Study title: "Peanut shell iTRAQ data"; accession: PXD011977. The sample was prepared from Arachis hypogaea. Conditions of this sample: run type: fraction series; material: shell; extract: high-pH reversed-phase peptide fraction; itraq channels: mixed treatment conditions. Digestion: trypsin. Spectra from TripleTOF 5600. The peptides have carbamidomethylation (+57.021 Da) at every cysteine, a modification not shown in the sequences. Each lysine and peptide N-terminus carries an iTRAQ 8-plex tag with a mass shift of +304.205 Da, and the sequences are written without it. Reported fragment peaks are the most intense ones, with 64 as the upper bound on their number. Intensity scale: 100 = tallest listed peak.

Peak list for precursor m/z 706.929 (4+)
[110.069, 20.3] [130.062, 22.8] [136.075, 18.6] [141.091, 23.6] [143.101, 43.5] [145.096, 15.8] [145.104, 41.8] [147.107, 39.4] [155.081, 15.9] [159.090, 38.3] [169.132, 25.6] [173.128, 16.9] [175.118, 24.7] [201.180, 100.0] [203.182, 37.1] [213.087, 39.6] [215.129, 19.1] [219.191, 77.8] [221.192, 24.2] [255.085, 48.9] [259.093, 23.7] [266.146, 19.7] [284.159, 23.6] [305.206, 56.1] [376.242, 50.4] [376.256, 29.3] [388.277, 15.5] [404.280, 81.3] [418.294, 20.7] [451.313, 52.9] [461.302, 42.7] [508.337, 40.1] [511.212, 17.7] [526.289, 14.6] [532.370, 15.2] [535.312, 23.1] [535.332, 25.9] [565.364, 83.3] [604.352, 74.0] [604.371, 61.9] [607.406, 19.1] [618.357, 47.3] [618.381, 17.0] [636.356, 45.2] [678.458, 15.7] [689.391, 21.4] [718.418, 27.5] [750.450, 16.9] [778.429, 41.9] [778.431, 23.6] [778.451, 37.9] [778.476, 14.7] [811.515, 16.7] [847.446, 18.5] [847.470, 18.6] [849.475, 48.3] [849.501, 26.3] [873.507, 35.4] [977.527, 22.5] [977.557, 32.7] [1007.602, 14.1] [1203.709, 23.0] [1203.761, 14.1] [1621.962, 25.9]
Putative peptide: VMTAAAQLVKPVSLELGGK, 99%
Mods: only the fixed ones | Intensity explained: 29% | Measured neutral mass: 2823.687 Da
Peak assignments:
451.313 y1 +K
508.337 y2 +G
565.364 y3 +G
678.458 y4 +L
1007.602 y7 +SLE
1203.709 y9 +PV
404.280 b1 +V
535.312 b2 +M
778.451 b5 +TAA
849.475 b6 +A
977.527 b7 +Q
1621.962 b10 +LVK
811.515 b10^2
618.357 b3-18
689.391 b4-18
750.450 a5
284.159 int PVS
526.289 int PVSLE